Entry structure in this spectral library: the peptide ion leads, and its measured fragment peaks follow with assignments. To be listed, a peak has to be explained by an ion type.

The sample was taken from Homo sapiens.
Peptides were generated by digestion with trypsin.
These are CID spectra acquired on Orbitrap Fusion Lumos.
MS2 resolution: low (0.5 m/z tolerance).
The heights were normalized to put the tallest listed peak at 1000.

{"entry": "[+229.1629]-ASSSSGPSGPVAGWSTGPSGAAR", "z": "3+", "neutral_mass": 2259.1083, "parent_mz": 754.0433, "ions": [[374.23, 96, "y4"], [495.27, 137, "y10²⁺"], [558.40, 638, "y6"], [562.37, 112, "b4"], [563.37, 154, "b11-H2O²⁺"], [572.35, 251, "b11²⁺"], [598.85, 119, "b12-H2O²⁺"], [607.91, 520, "b12²⁺"], [615.36, 716, "y7"], [616.43, 92, "y7+i"], [636.38, 466, "b13²⁺"], [649.39, 219, "b5"], [657.43, 172, "y14²⁺"], [685.96, 187, "y15²⁺"], [716.36, 433, "y8"], [717.43, 198, "y8+i"], [729.41, 1000, "y16²⁺ or b14²⁺"], [772.89, 374, "b15²⁺"], [803.51, 541, "y9 or b7"], [814.53, 390, "b16-H2O²⁺"], [823.49, 126, "b16²⁺"], [843.07, 496, "b17-H2O²⁺"], [851.89, 356, "b17²⁺"], [890.48, 142, "b8"], [947.55, 225, "b9"], [989.55, 214, "y10"], [1008.02, 134, "b21²⁺"], [1043.59, 238, "b22²⁺"], [1046.57, 446, "y11"], [1117.65, 115, "y12"], [1143.67, 225, "b11"], [1214.70, 116, "b12"], [1271.65, 181, "b13"]]}
ID confidence: very strong, 99%